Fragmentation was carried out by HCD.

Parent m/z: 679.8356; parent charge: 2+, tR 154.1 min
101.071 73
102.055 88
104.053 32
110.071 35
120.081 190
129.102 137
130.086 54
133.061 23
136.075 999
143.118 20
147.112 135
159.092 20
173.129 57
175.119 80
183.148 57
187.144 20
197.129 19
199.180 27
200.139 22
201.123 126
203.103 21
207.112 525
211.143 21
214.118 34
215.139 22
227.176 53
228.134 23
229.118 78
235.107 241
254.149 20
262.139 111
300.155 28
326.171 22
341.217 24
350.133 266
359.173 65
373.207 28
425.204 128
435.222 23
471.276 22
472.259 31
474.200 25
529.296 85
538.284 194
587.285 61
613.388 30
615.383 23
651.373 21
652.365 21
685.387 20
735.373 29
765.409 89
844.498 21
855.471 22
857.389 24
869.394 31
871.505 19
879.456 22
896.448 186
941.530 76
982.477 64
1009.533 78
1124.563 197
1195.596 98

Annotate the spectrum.
y1 +K 147.112; y2 +D 262.139; y3 +Y 425.204; y4 +L 538.284; y5 +I 651.373; y6 +N 765.409; y7 +M 896.448; y8 +L 1009.533; y9 +D 1124.563; y10 +A 1195.596; b2 +YA 235.107; b3 +D 350.133; y1-H2O 129.102; y1-NH3 130.086; a2 207.112; int(IL-CO) 199.180; int(NI-CO) 200.139; int(DL-CO) 201.123; int(IL) 227.176; int(NI) 228.134; int(DL) 229.118; int(ADL) 300.155; int(NIL) 341.217; int(LMN) 359.173; int(LMNI) 472.259; int(DLMN) 474.200; immonium M 104.053; immonium Y 136.075

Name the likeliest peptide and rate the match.
YADLMNILYDK (prob. 99%)

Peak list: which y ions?
y1, y2, y3, y4, y5, y6, y7, y8, y9 and y10.